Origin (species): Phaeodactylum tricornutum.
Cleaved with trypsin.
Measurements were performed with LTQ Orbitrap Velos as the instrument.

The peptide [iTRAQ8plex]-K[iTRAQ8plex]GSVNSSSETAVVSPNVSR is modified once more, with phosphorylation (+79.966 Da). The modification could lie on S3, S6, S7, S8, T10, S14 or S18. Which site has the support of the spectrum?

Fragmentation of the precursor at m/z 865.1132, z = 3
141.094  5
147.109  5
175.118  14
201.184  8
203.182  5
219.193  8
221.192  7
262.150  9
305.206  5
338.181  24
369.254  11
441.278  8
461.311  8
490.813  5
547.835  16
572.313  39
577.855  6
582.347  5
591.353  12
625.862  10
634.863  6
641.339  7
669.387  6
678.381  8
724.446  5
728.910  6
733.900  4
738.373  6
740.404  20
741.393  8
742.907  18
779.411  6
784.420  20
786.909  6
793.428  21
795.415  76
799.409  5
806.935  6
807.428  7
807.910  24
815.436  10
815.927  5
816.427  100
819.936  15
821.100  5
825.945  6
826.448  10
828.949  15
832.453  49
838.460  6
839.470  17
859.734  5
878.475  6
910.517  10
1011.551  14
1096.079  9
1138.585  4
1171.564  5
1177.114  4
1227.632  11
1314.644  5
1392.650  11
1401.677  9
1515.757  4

The assignment to S14 agrees with b10^2 at 793.428, b11^2 at 828.949 and b12^2 at 878.475, while the assignment to T10 does not. There is a fit between y2 at 262.150 and y5 at 572.313 and S14, and none between y2 at 262.150 and y5 at 572.313 and S18. b9^2 at 742.907, b10^2 at 793.428 and b11^2 at 828.949 will fit S14 but will not fit S8. The location is S14: [iTRAQ8plex]-K[iTRAQ8plex]GSVNSSSETAVVS[Phospho]PNVSR.

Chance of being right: 99%
Labelled peaks: 175.12 y1 | 262.15 y2 | 572.31 y5 | 369.25 b1^2 | 441.28 b3^2 | 490.81 b4^2 | 547.84 b5^2 | 591.35 b6^2 | 634.86 b7^2 | 678.38 b8^2 | 742.91 b9^2 | 793.43 b10^2 | 828.95 b11^2 | 878.48 b12^2 | 641.34 y6-H3PO4 | 740.40 y7-H3PO4 | 839.47 y8-H3PO4 | 910.52 y9-H3PO4 | 1011.55 y10-H3PO4 | 1227.63 y12-H3PO4 | 1314.64 y13-H3PO4 | 1401.68 y14-H3PO4 | 1515.76 y15-H3PO4 | 807.91 y16-H3PO4^2 | 582.35 b6-H2O^2 | 625.86 b7-H2O^2 | 669.39 b8-H2O^2 | 733.90 b9-H2O^2 | 784.42 b10-H2O^2 | 819.94 b11-H2O^2 | 832.45 p-H3PO4^3